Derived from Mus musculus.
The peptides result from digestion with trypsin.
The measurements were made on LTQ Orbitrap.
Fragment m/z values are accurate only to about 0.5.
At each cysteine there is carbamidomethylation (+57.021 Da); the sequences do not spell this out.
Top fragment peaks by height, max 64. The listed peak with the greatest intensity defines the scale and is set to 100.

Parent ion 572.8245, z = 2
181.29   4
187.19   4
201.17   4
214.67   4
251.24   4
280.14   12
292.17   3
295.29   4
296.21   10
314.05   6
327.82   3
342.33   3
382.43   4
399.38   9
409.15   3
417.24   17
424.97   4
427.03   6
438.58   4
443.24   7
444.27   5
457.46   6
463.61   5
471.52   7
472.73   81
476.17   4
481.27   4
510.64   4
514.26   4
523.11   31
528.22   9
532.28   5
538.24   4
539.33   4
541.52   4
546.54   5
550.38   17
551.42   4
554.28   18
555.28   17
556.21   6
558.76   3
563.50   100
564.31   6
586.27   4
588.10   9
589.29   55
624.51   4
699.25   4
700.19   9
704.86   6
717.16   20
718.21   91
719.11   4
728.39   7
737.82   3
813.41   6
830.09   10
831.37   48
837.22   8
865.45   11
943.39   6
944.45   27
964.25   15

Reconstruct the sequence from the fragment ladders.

The precursor, m/z 572.8245 with charge state 2+, has neutral mass 1143.634 Da.

y series (read from the C-terminus; start 19.018, water plus a proton):
y2 280.14: +261.12 = a gap (could be C(+57.02) + T, or F + N, or M(+15.99) + N, in either order)
y3 417.24: +137.10 = H
y4 532.28: +115.04 = D
y5 589.29: +57.01 = G
y6 718.21: +128.92 = E
y7 831.37: +113.16 = L/I
y8 944.45: +113.08 = L/I
Interval from the last y ion to the full peptide (MH+): 200.19 = a gap (could be A + E, or L/I + S, or T + V, in either order)

b series read N-terminus first; origin at a proton (1.007):
b2 201.17: +200.16 = a gap (could be A + E, or L/I + S, or T + V, in either order)
b3 314.05: +112.88 = L/I
b? 728.39: +414.34 = a gap (residues unknown)
b? 865.45: +137.06 = H
Remaining mass between the last b ion and MH+ - H2O: 261.18 = a gap (could be C(+57.02) + T, or F + N, or M(+15.99) + N, in either order)

What the steps support is {200.16}LLEGDH{261.12}; they leave the rest open. L is written for L/I.

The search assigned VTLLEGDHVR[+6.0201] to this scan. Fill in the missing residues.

VT weighs 200.116, for the gap of 200.16.
VR[+6.0201] weighs 261.190, for the gap of 261.12.
Calculated mass 1143.634 Da; observed 1143.634 Da.

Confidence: very high
Peak assignments:
201.17,b2
280.14,y2
296.21,b3-H2O
314.05,b3
399.38,a4 or y3-H2O
409.15,b4-H2O
417.24,y3
472.73,y8 2+
523.11,y9 2+
532.28,y4
538.24,b5-H2O
563.50,parent-H2O 2+
589.29,y5
718.21,y6
719.11,y6 isotope
728.39,b7
813.41,y7-H2O
831.37,y7
865.45,b8
944.45,y8